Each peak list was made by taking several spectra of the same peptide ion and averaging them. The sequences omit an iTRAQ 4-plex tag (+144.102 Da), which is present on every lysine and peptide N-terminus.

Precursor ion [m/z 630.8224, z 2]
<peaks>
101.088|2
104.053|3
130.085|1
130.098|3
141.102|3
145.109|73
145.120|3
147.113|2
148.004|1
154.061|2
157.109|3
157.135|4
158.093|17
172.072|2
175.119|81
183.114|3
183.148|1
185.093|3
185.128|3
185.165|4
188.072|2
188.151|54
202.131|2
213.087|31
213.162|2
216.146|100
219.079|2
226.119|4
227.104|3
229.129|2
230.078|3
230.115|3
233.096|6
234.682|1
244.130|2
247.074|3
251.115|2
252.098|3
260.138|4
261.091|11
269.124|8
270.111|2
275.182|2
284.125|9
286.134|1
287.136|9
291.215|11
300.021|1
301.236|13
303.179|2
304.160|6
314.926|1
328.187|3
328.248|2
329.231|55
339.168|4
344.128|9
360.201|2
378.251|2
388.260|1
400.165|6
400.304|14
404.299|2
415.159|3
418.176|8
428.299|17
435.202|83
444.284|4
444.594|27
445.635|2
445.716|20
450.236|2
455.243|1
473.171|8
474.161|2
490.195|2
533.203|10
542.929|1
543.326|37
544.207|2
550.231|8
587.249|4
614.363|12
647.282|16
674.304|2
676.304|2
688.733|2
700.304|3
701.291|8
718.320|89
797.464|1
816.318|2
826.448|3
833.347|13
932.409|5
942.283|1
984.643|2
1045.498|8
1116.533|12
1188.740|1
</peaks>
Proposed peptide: ALVDAPDMER - 0.99
PTMs: only the fixed ones
Formula: C50[13C]3H89N14[15N]O18S
Intensity explained: 81%
Order taken from the database: none
Peak assignments: 104.053 is immonium M | 145.109 is whole tag | 157.109 is y(1)-18 | 158.093 is y(1)-17 | 175.119 is y(1) | 185.093 is int(PD-28) | 185.165 is int(LV-28) | 188.151 is a(1) | 213.087 is int(PD) | 213.162 is int(LV) | 216.146 is b(1) | 219.079 is int(DM-28) | 233.096 is int(ME-28) | 247.074 is int(DM) | 261.091 is int(ME) | 284.125 is int(DAP) | 287.136 is y(2)-17 | 301.236 is a(2) | 304.160 is y(2) | 328.187 is int(LVD) | 329.231 is b(2) | 344.128 is int(PDM) | 400.304 is a(3) | 415.159 is int(APDM) | 418.176 is y(3)-17 | 428.299 is b(3) | 435.202 is y(3) | 473.171 is int(PDME) | 533.203 is y(4)-17 | 543.326 is b(4) | 550.231 is y(4) | 614.363 is b(5) | 647.282 is y(5) | 700.304 is y(6)-18 | 701.291 is y(6)-17 | 718.320 is y(6) | 816.318 is y(7)-17 | 826.448 is b(7) | 833.347 is y(7) | 932.409 is y(8) | 1045.498 is y(9)

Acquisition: Sample origin: Arabidopsis thaliana. Fragmentation: HCD.